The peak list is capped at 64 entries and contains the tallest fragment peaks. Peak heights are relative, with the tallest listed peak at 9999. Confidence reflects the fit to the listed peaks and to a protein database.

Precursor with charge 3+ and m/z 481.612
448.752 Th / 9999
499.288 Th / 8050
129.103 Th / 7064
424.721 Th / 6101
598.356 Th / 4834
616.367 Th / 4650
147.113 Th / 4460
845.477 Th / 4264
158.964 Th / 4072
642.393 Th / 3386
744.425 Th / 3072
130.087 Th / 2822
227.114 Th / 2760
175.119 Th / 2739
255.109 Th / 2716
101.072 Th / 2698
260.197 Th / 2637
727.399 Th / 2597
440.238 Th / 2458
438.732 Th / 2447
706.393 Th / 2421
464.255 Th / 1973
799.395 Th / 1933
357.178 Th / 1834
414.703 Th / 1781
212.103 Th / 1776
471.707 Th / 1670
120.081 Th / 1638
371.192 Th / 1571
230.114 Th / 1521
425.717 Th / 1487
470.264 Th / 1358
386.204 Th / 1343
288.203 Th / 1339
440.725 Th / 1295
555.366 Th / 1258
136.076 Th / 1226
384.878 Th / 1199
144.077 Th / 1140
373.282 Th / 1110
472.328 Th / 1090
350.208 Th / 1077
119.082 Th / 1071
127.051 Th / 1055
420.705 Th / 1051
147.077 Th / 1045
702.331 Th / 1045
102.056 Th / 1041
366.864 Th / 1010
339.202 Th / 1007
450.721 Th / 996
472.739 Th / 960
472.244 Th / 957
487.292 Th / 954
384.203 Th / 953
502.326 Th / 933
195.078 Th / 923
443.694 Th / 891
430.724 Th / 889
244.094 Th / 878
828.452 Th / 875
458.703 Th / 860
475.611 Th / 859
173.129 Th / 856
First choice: KQELVTQNELLK - high
Mods: none
Elemental formula: C63H111N17O21
Calculated mass: 1441.8140 Da
Intensity explained: 44%
Bond coverage: 9 of 11
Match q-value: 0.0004
Protein match: TNFAIP3-interacting protein 1 (TNIP1, Q15025)
Taxon: Homo sapiens
Precursor neutral mass: 1441.814 Da
Identified fragments: [(101.072, "Q immonium"), (102.056, "E immonium"), (120.081, "b2-H2O++"), (129.103, "y1-H2O"), (130.087, "y1-NH3"), (147.113, "y1"), (260.197, "y2"), (350.208, "b6++"), (357.178, "int(NEL)"), (371.192, "int(QEL)"), (373.282, "y3"), (386.204, "b3"), (470.264, "int(QELV)"), (475.611, "p-H2O+++"), (499.288, "b4"), (502.326, "y4"), (598.356, "b5"), (616.367, "y5"), (727.399, "y6-NH3"), (744.425, "y6"), (828.452, "y7-NH3"), (845.477, "y7")]

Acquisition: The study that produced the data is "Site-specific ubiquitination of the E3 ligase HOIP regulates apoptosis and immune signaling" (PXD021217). The sample under study is from Homo sapiens. Experimental condition: strain: HEK293T; material: cells; extract: GST-linear TUBE pulldown, in-gel tryptic digest. Digestion of the proteins employed trypsin. Fragmentation by HCD; spectra measured on Q Exactive.